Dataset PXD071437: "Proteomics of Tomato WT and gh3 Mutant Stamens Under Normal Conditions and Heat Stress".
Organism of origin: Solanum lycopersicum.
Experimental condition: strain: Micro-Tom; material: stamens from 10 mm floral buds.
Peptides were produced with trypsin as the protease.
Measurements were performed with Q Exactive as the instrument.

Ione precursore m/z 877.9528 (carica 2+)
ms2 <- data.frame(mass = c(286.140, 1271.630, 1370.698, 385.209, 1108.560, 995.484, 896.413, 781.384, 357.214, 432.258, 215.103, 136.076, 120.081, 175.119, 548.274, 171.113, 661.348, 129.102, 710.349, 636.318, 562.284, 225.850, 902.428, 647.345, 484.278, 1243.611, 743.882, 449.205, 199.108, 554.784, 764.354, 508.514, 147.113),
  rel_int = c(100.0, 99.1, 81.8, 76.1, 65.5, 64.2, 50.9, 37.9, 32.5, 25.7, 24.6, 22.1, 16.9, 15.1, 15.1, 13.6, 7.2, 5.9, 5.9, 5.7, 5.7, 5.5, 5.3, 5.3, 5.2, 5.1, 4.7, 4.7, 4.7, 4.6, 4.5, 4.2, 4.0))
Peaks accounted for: 175.119: y1, 432.258: y3, 710.349: y5, 781.384: y6, 896.413: y7, 995.484: y8, 1108.560: y9, 554.784: y9++, 1271.630: y10, 636.318: y10++, 1370.698: y11, 215.103: b2, 286.140: b3, 385.209: b4, 484.278: b5, 647.345: b6, 764.354: y6-NH3, 357.214: a4, 171.113: internal-AV, 449.205: internal-VDAY, 136.076: Imm-Y
Candidates:
- VDAVVYLVDAYDKER, 99%
Modified residues: none | Formula: C79H123N19O26 | Theoretical neutral mass: 1753.8887 Da | Error: +1.4 ppm | Intensity explained: 90% | Cleavages seen: 11 of 14 | Precursor neutral mass: 1753.891 Da | Residues the ladder does not order: V1-D2, Y11-D12, K13-E14